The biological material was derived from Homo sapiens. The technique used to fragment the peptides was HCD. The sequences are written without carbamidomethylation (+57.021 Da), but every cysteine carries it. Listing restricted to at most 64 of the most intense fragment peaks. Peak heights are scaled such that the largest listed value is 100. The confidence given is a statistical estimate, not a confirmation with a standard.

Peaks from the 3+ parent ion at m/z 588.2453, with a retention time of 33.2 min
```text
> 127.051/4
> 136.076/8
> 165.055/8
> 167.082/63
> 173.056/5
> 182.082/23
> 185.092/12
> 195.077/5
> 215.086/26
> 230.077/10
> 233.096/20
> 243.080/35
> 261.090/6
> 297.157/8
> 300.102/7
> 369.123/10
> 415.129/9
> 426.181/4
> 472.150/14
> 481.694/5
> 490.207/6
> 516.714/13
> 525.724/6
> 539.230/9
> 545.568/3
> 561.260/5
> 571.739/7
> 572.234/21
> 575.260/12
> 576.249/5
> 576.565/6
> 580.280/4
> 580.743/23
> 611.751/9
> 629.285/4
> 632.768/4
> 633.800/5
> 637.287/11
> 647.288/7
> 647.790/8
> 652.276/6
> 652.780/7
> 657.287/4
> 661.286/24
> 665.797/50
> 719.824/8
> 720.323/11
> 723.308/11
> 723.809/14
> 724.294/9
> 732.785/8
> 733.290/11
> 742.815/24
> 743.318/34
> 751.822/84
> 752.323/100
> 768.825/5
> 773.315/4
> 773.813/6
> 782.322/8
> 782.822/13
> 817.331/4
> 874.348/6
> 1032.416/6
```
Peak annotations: y1 at 182.082, y6 at 817.331, y7 at 874.348, y9 at 1032.416, y9++ at 516.714, y10++ at 580.743, y11++ at 637.287, y12++ at 665.797, y13++ at 723.308, y14++ at 751.822, b2 at 261.090, y10-H2O++ at 571.739, y10-NH3++ at 572.234, y12-CH4SO++ at 633.800, y12-NH3++ at 657.287, y14-CH4SO++ at 719.824, y14-H2O++ at 742.815, y14-NH3++ at 743.318, b2-H2O at 243.080, b3-H2O at 300.102, b4-H2O at 415.129, b5-H2O at 472.150, b14-H2O++ at 732.785, b15-H2O++ at 782.322, b15-NH3++ at 782.822, a2 at 233.096, GD internal at 173.056, GDG internal at 230.077, imm. Y at 136.076, y14-CH4SO++ iso1 at 720.323, y13++ iso1 at 723.809, b14-H2O++ iso1 at 733.290, y14++ iso1 at 752.323
First choice: EMGDGLQSAGHHM(ox)DVY, very high
Modified residues: oxidation on M13
Formula: C72H107N21O27S2
Monoisotopic mass: 1761.7087 Da